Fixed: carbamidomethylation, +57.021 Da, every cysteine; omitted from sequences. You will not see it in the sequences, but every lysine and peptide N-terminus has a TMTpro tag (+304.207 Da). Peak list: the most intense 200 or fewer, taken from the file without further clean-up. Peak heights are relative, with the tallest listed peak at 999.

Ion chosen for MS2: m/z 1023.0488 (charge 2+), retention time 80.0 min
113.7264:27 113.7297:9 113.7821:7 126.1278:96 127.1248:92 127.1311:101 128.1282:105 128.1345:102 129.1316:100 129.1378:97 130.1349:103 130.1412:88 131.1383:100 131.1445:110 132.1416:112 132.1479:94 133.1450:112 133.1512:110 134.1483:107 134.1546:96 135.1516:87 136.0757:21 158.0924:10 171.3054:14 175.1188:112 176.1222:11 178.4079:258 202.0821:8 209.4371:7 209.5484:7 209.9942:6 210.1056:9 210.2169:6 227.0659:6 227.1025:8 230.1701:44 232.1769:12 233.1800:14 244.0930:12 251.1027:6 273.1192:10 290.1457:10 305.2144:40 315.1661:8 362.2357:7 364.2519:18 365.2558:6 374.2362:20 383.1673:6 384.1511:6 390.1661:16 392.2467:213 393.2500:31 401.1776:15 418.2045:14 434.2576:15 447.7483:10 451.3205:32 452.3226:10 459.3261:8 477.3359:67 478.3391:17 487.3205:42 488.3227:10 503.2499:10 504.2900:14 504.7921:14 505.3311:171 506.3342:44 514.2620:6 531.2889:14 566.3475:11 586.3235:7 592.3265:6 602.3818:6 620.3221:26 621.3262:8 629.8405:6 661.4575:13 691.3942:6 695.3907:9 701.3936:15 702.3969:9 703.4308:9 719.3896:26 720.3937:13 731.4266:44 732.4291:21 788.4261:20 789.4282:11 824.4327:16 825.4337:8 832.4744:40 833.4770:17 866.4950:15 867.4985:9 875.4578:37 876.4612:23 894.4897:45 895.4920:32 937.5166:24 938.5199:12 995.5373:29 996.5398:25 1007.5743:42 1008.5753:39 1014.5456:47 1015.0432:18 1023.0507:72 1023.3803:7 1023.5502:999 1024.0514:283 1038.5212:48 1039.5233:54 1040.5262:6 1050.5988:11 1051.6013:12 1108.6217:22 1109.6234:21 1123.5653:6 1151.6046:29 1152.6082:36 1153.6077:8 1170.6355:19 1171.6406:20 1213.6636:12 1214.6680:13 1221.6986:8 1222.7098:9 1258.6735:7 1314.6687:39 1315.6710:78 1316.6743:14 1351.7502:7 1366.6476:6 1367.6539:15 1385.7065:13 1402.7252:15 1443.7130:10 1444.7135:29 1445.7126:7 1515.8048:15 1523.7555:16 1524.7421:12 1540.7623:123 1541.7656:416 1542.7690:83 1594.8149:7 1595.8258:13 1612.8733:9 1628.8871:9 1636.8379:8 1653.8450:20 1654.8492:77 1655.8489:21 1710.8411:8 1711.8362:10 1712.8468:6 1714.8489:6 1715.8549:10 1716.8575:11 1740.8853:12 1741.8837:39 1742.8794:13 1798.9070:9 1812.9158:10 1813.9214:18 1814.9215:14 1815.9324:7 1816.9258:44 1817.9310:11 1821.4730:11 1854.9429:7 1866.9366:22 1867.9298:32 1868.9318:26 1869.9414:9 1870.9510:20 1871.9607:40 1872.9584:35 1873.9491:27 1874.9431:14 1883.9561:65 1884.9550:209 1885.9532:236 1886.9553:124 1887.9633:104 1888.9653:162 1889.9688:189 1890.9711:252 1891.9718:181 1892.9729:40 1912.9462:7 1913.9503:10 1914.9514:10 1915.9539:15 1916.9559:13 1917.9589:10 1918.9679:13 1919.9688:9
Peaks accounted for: {"175.12": "y1 +R", "290.15": "y2 +D", "418.20": "y3 +Q", "531.29": "y4 +L", "701.39": "y6 +GL", "788.43": "y7 +S", "875.46": "y8 +S", "1038.52": "y9 +Y", "1151.60": "y10 +L", "1314.67": "y11 +Y", "1443.71": "y12 +E", "1540.76": "y13 +P", "1653.85": "y14 +L", "392.25": "b1 +S", "505.33": "b2 +L", "602.38": "b3 +P", "731.43": "b4 +E", "894.49": "b5 +Y", "1007.57": "b6 +L", "1170.64": "b7 +Y", "158.09": "y1-17", "273.12": "y2-17", "401.18": "y3-17", "514.26": "y4-17", "487.32": "b2-18", "364.25": "a1", "477.34": "a2", "703.43": "a4", "866.50": "a5", "1023.05": "prec^2+", "390.17": "int PEY", "503.25": "int LPEY", "136.08": "imm. Y", "305.21": "whole tag", "126.13": "reporter ion", "127.12": "reporter ion", "127.13": "reporter ion", "128.13": "reporter ion", "128.13": "reporter ion", "129.13": "reporter ion", "129.14": "reporter ion", "130.13": "reporter ion", "130.14": "reporter ion", "131.14": "reporter ion", "131.14": "reporter ion", "132.14": "reporter ion", "132.15": "reporter ion", "133.15": "reporter ion", "133.15": "reporter ion", "134.15": "reporter ion", "134.15": "reporter ion", "135.15": "reporter ion", "176.12": "y1 iso1", "365.26": "a1 iso1", "393.25": "b1 iso1", "478.34": "a2 iso1", "488.32": "b2-18 iso1", "506.33": "b2 iso1", "702.40": "y6 iso1", "732.43": "b4 iso1", "789.43": "y7 iso1", "867.50": "a5 iso1", "876.46": "y8 iso1", "895.49": "b5 iso1", "1008.58": "b6 iso1", "1039.52": "y9 iso1", "1040.53": "y9 iso2", "1152.61": "y10 iso1", "1153.61": "y10 iso2", "1171.64": "b7 iso1"}
Top hit: SLPEYLYSSGLLQDR
Confidence in the match: firm
Also possible: nothing close
Modifications: only the fixed ones | Theoretical neutral mass: 2044.0802 Da | Error: +1.4 ppm | Source protein: Acyl-coenzyme A thioesterase MBLAC2 (MBLAC2, Q68D91) | Protein positions: 52-66 | Observed mass: 2044.083 Da | Residues the ladder does not order: G10-L11

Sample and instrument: The sample was taken from Homo sapiens. For digestion, trypsin was used. MS instrument: Orbitrap Fusion Lumos | fragmentation: HCD.